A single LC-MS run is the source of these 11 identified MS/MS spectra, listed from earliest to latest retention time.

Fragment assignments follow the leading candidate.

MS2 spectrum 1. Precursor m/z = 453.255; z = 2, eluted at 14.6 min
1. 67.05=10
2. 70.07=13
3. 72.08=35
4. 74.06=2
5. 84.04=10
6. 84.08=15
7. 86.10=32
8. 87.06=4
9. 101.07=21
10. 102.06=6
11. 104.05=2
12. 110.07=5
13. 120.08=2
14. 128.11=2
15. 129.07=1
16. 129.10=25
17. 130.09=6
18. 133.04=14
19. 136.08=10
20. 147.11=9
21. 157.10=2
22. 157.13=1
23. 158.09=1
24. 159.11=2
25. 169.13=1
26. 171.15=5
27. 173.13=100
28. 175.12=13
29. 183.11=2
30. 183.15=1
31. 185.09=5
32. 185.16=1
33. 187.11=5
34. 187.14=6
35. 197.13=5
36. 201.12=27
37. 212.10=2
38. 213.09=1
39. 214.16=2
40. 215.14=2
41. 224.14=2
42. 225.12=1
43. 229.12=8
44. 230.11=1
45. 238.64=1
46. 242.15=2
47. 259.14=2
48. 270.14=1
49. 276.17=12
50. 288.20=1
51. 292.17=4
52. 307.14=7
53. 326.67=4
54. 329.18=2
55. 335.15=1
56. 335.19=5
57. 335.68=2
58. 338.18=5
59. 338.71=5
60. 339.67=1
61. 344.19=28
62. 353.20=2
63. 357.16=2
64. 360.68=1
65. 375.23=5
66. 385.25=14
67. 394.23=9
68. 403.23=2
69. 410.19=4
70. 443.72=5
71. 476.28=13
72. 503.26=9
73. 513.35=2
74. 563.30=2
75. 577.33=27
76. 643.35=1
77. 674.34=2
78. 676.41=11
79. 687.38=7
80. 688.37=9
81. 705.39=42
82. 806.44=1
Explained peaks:
175.12,y_1
276.17,y_2
375.23,y_3
476.28,y_4
238.64,y_4^2
577.33,y_5
705.39,y_6
353.20,y_6^2
201.12,b_2
329.18,b_3
158.09,y_1-17
259.14,y_2-17
687.38,y_6-18
688.37,y_6-17
344.19,y_6-18^2
183.11,b_2-18
173.13,a_2
212.10,internal QT-18
214.16,internal IQ-28
230.11,internal QT
242.15,internal IQ
72.08,V immonium
74.06,T immonium
84.04,Q-17 immonium
86.10,L/I immonium
101.07,Q immonium
Proposed peptides: {"SIQTTVTR": "high, 99%"}
Protein: UBR-type domain-containing protein (NEZAVI_LOCUS11662, A0A9P0MUG6)
Measured neutral mass: 904.495 Da

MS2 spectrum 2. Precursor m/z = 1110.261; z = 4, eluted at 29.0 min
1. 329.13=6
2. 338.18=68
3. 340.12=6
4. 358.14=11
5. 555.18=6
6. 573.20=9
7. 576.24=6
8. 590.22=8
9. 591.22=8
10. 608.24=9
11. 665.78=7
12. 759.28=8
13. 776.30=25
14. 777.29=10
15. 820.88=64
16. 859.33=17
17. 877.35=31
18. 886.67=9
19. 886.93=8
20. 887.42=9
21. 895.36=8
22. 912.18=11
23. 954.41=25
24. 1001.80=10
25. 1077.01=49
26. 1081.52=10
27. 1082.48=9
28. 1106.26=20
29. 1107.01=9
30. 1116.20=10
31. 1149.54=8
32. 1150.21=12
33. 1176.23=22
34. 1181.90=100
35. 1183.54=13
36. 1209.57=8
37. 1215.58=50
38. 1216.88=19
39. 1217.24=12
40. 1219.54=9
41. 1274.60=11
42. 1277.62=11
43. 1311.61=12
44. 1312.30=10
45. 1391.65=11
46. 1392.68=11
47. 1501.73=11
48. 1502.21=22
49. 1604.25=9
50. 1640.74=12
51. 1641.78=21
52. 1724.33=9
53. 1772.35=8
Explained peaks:
338.18,y_2
954.41,y_8
1082.48,y_9
1219.54,y_10
1640.74,y_14
820.88,y_14^2
1077.01,y_19^2
1209.57,y_21^2
1501.73,y_26^2
1149.54,y_30^3
1772.35,y_31^2
1181.90,y_31^3
1215.58,y_32^3
1277.62,y_33^3
608.24,b_6
895.36,b_8
665.78,y_11-17^2
358.14,b_4-18
590.22,b_6-18
591.22,b_6-17
776.30,b_7-18
777.29,b_7-17
877.35,b_8-18
1183.54,b_21-17^2
Proposed peptides: {"SNSSMTWTPTSQQSQQIQQHPISSQPPVQHQANMGQDYR": "fairly high, 90%"}
Protein: RNA helicase (NEZAVI_LOCUS8329, A0A9P0HB55)
Measured neutral mass: 4437.015 Da

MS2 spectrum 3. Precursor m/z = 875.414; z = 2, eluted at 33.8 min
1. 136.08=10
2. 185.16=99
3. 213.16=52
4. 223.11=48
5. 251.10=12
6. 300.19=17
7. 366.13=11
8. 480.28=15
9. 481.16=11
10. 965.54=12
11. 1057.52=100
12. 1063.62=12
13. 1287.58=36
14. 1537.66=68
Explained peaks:
480.28,y_4
1057.52,y_9
1287.58,y_11
1537.66,y_13
213.16,b_2
300.19,b_3
185.16,a_2
223.11,internal SY-28
251.10,internal SY
366.13,internal SYD
481.16,internal SYDD
136.08,Y immonium
Proposed peptides: {"IVSYDDPESTYGLYK": "fairly high, 90%"}
Protein: 6-phosphogluconolactonase (NEZAVI_LOCUS2909, A0A9P0E700)
Measured neutral mass: 1748.813 Da

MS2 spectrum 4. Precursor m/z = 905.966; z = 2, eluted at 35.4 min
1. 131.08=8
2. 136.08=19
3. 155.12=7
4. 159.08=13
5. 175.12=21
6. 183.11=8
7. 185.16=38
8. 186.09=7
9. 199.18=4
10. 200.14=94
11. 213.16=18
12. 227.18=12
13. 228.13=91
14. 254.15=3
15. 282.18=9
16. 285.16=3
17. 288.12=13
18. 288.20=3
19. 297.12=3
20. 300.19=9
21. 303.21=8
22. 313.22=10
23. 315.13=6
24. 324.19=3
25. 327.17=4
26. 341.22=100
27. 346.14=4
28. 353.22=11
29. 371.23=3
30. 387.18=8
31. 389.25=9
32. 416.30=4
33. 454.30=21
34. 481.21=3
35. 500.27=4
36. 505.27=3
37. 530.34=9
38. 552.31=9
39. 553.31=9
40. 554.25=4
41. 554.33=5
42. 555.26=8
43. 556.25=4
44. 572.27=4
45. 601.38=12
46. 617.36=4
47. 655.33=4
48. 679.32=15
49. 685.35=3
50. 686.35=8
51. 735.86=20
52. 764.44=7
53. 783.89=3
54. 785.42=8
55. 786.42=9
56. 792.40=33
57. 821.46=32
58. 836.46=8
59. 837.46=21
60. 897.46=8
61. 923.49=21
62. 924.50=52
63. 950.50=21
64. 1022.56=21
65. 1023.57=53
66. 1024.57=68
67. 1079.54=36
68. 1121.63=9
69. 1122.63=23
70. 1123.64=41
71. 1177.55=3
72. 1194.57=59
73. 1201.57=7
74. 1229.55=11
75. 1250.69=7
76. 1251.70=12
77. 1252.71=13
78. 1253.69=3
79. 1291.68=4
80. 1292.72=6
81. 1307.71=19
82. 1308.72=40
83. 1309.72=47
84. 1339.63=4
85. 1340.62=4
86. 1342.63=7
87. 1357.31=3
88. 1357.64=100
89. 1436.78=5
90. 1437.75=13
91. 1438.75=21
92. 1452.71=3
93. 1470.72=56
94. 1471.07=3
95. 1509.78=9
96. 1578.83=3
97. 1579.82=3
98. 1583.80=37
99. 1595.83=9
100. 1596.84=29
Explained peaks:
303.21,y_2
416.30,y_3
530.34,y_4
601.38,y_5
764.44,y_6
821.46,y_7
950.50,y_8
1079.54,y_9
1194.57,y_10
1357.64,y_11
679.32,y_11^2
1470.72,y_12
735.86,y_12^2
1583.80,y_13
792.40,y_13^2
228.13,b_2
341.22,b_3
454.30,b_4
617.36,b_5
1177.55,y_10-17
1339.63,y_11-18
1340.62,y_11-17
1452.71,y_12-18
783.89,y_13-17^2
324.19,b_3-17
200.14,a_2
313.22,a_3
897.46,precursor-17^2
186.09,internal AN
199.18,internal IL-28
227.18,internal IL
136.08,Y immonium
Proposed peptides: {"NILLYDEEGYANLRK": "fairly high, 90%"}
Protein: Translocon-associated protein subunit delta (NEZAVI_LOCUS13020, A0A9P0MTQ1)
Measured neutral mass: 1809.917 Da

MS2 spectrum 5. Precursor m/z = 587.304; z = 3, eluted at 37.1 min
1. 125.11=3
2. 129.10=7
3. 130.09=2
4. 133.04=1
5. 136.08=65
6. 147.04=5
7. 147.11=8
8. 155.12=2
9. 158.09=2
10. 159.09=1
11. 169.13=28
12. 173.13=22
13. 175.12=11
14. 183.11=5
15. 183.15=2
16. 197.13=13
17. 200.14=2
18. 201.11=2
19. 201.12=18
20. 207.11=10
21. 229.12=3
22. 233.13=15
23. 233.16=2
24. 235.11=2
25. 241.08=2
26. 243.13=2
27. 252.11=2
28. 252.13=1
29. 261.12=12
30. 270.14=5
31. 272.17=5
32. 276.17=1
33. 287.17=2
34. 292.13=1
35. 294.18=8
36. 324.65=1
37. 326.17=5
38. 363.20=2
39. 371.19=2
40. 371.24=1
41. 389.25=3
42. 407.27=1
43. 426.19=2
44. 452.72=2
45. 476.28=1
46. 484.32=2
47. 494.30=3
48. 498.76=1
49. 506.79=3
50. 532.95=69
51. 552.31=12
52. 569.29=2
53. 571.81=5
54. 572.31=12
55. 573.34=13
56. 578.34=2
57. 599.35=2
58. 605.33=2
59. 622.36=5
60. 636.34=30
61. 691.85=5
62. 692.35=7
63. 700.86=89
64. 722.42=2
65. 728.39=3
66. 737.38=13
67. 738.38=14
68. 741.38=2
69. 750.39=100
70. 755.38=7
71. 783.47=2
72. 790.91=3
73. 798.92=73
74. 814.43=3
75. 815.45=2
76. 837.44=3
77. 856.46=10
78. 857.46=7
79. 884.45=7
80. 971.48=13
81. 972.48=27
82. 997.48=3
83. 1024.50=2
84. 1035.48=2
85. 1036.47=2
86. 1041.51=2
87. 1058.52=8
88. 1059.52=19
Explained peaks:
175.12,y_1
276.17,y_2
363.20,y_3
476.28,y_4
573.34,y_5
287.17,y_5^2
856.46,y_7
506.79,y_8^2
572.31,y_9^2
636.34,y_10^2
700.86,y_11^2
750.39,y_12^2
798.92,y_13^2
532.95,y_13^3
261.12,b_2
452.72,b_7^2
158.09,y_1-17
691.85,y_11-18^2
692.35,y_11-17^2
233.13,a_2
169.13,internal PV-28
173.13,internal LS-28
183.11,internal LS-18
197.13,internal PV
201.12,internal LS
229.12,internal VE
326.17,internal PVE
136.08,Y immonium
159.09,W immonium
Proposed peptides: {"YPVEQMRPWPLSTR": "high, 99%"}
Protein: Ubiquitin carboxyl-terminal hydrolase 7 (NEZAVI_LOCUS86, A0A9P0GUK6)
Measured neutral mass: 1758.890 Da

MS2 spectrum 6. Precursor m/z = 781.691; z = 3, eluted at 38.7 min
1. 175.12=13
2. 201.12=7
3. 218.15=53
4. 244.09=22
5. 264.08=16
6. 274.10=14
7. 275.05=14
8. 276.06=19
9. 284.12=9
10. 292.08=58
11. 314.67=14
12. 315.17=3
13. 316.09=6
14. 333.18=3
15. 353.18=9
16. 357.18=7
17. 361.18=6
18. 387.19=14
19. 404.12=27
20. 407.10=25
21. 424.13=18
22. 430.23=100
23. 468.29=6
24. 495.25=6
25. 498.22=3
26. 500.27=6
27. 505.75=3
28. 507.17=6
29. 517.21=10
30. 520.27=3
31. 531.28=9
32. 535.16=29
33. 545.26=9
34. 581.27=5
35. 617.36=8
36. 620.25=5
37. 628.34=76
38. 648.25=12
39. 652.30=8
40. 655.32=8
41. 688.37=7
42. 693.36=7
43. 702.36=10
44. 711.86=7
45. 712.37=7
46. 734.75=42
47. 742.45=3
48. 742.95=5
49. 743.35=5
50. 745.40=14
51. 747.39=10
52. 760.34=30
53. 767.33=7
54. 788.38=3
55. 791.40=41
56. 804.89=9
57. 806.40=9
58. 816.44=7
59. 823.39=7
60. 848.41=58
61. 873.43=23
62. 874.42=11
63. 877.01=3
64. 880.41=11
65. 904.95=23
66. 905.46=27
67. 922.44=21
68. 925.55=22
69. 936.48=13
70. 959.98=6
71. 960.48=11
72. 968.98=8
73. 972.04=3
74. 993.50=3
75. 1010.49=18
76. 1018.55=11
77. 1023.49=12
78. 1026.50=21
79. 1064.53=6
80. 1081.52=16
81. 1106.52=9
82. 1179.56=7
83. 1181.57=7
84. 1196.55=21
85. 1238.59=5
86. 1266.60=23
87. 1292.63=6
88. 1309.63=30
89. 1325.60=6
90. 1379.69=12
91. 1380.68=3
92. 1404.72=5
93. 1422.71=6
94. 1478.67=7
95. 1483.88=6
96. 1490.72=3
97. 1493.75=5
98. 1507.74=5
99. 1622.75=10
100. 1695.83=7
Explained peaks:
218.15,y_2
333.18,y_3
430.23,y_4
545.26,y_5
760.34,y_7
873.43,y_8
1010.49,y_9
505.75,y_9^2
1081.52,y_10
1196.55,y_11
1309.63,y_12
655.32,y_12^2
1422.71,y_13
711.86,y_13^2
1493.75,y_14
747.39,y_14^2
804.89,y_15^2
1695.83,y_16
848.41,y_16^2
904.95,y_17^2
968.98,y_18^2
1026.50,y_19^2
1106.52,y_20^2
292.08,b_2
407.10,b_3
535.16,b_4
648.25,b_5
201.12,y_2-17
1404.72,y_13-18
959.98,y_18-18^2
960.48,y_18-17^2
264.08,a_2
507.17,a_4
620.25,a_5
244.09,internal DQ
274.10,internal SDA
276.06,internal C[Carbamidomethyl]D
284.12,internal PDA
357.18,internal DQI
387.19,internal ISDA
404.12,internal C[Carbamidomethyl]DQ
517.21,internal C[Carbamidomethyl]DQI
712.37,y_13^2 13C
Proposed peptides: {"MC[Carbamidomethyl]DQISDAILDAHLSQDPDAK": "high, 99%"}
Protein: S-adenosylmethionine synthase (NEZAVI_LOCUS13976, A0A9P0HQL7)
Measured neutral mass: 2342.051 Da

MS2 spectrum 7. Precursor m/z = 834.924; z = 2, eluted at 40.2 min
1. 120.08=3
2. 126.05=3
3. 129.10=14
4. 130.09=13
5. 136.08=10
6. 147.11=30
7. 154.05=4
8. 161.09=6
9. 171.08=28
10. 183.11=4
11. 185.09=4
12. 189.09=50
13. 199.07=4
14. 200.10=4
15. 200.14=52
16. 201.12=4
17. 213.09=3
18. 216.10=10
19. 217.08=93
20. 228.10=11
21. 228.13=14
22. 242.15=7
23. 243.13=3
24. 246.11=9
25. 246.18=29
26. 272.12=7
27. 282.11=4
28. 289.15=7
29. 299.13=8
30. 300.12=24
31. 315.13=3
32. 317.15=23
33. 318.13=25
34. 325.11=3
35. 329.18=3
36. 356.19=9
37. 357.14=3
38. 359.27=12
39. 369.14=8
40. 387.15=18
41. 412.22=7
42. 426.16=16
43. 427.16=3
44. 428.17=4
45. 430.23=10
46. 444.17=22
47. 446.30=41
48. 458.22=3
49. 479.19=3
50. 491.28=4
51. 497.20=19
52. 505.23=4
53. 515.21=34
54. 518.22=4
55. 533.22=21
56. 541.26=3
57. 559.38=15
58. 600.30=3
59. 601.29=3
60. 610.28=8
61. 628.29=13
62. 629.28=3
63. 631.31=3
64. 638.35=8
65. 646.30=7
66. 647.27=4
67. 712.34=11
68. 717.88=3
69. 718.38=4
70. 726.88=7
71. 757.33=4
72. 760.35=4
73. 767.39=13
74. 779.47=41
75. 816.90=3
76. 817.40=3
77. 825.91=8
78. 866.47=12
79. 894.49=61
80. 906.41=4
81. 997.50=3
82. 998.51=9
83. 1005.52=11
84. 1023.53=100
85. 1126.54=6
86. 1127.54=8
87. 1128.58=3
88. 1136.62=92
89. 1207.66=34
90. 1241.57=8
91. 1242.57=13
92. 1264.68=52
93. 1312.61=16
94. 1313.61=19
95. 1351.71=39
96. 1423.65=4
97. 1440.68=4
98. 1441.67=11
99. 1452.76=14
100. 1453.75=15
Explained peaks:
147.11,y_1
246.18,y_2
359.27,y_3
446.30,y_4
559.38,y_5
779.47,y_7
894.49,y_8
1023.53,y_9
1136.62,y_10
1207.66,y_11
1264.68,y_12
1351.71,y_13
1452.76,y_14
726.88,y_14^2
217.08,b_2
318.13,b_3
533.22,b_6
646.30,b_7
1423.65,b_14
129.10,y_1-18
130.09,y_1-17
1005.52,y_9-18
717.88,y_14-18^2
718.38,y_14-17^2
199.07,b_2-18
300.12,b_3-18
387.15,b_4-18
444.17,b_5-18
515.21,b_6-18
628.29,b_7-18
757.33,b_8-18
189.09,a_2
505.23,a_6
825.91,precursor-18^2
183.11,internal LS-18
201.12,internal LS
216.10,internal SGA
228.10,internal TSG-18
242.15,internal GAL
243.13,internal LE
246.11,internal TSG
317.15,internal TSGA
329.18,internal SGAL
136.08,Y immonium
Proposed peptides: {"SETSGALEDGYLSIVK": "high, 99%"}
Protein: Annexin (NEZAVI_LOCUS1850, A0A9P0GYC6)
Measured neutral mass: 1667.833 Da
Further peaks fit a co-eluting peptide: NIQADEMVEFSSGLK/2 at m/z 834.40, with b_2 228.13, b_3 356.19, y_5 491.28, y_6 638.35, y_7 767.39, y_9 997.50, y_10 1126.54, y_11 1241.57, y_12 1312.61

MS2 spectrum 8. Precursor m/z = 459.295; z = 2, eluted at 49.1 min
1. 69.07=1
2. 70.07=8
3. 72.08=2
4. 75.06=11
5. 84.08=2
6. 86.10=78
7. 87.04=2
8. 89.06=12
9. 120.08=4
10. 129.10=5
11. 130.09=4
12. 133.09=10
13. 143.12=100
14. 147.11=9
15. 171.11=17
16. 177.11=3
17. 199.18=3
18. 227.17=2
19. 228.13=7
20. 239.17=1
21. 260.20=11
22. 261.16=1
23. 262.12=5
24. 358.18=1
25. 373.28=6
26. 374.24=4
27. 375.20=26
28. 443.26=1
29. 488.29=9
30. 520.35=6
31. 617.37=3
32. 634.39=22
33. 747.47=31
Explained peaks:
147.11,y_1
260.20,y_2
373.28,y_3
520.35,y_4
634.39,y_5
747.47,y_6
374.24,y_6^2
171.11,b_2
129.10,y_1-18
130.09,y_1-17
617.37,y_5-17
143.12,a_2
199.18,internal II-28
227.17,internal II
228.13,internal IN
261.16,internal FI
262.12,internal NF
375.20,internal INF
488.29,internal IINF
84.08,K-17 immonium
86.10,L/I immonium
120.08,F immonium
Proposed peptides: {"GIINFILK": "high, 99%"}
Protein: Nuclear pore membrane glycoprotein 210 (NEZAVI_LOCUS296, A0A9P0E2C4)
Measured neutral mass: 916.575 Da

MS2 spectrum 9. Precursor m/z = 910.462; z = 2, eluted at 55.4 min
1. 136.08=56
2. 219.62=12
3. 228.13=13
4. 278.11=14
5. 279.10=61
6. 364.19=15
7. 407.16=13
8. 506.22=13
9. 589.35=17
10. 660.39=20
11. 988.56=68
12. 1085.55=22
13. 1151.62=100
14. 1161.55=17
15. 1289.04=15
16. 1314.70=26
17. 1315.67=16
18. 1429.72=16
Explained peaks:
589.35,y_5
660.39,y_6
988.56,y_9
1151.62,y_10
1314.70,y_11
279.10,b_2
506.22,b_4
364.19,a_3
228.13,internal LN
278.11,internal NY
136.08,Y immonium
Proposed peptides: {"YDLNYYTNLATELVK": "fairly high, 90%"}
Protein: Pyruvate carboxylase (NEZAVI_LOCUS3157, A0A9P0GZW9)
Measured neutral mass: 1818.909 Da

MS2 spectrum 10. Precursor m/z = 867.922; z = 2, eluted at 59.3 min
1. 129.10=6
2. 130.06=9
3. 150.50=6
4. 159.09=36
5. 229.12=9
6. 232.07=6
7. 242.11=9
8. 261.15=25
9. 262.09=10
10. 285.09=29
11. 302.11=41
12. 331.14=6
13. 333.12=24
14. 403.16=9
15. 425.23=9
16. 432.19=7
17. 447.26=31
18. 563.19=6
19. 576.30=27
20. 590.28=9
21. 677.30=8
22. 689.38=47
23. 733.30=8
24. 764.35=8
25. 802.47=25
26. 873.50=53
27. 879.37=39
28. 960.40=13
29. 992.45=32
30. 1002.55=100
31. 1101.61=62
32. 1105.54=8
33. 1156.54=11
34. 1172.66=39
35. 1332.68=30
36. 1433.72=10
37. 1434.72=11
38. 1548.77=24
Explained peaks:
261.15,y_3
447.26,y_5
576.30,y_6
689.38,y_7
802.47,y_8
873.50,y_9
1002.55,y_10
1101.61,y_11
1172.66,y_12
1332.68,y_13
1433.72,y_14
1548.77,y_15
302.11,b_2
403.16,b_3
563.19,b_4
733.30,b_6
129.10,y_1-18
229.12,internal VE
232.07,internal C[Carbamidomethyl]A
262.09,internal TC[Carbamidomethyl]
331.14,internal C[Carbamidomethyl]AV
333.12,internal TC[Carbamidomethyl]A
432.19,internal TC[Carbamidomethyl]AV
159.09,W immonium
1434.72,y_14 13C
Proposed peptides: {"WDTC[Carbamidomethyl]AVEAILESVGGK": "high, 99%"}
Protein: 3'(2'),5'-bisphosphate nucleotidase 1 (NEZAVI_LOCUS4848, A0A9P0EHS1)
Measured neutral mass: 1733.829 Da

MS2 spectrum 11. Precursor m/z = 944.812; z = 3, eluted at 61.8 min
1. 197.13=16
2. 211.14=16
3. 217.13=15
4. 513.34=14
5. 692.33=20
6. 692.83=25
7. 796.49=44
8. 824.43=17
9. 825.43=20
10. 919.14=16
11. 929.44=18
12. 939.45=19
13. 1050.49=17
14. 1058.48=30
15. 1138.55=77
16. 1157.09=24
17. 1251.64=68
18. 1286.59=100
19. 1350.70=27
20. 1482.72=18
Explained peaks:
824.43,y_7
939.45,y_8
1138.55,y_10
1251.64,y_11
1350.70,y_12
211.14,b_2
929.44,b_8
1058.48,b_9
1286.59,b_11
1482.72,b_13
1050.49,y_9-17
197.13,internal PV
Proposed peptides: {"IPFYGSYTEIDPVVIAQDGVDMFKK": "fairly high, 90%"}
Protein: Signal recognition particle 54 kDa protein (NEZAVI_LOCUS11415, A0A9P0HIP5)
Measured neutral mass: 2831.414 Da

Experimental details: The sample under study is from Nezara viridula. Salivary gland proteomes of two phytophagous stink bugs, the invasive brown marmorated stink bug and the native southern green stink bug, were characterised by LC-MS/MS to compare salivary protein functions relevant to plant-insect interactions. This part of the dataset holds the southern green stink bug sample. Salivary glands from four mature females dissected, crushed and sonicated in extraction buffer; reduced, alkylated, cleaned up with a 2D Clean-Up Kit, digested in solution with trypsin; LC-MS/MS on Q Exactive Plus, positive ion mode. Recorded for this sample: material: salivary glands; sex and stage: mature female; extract: soluble protein extract, trypsin digest. The protein sample was treated with trypsin for digestion. Acquisition instrument: Q Exactive Plus.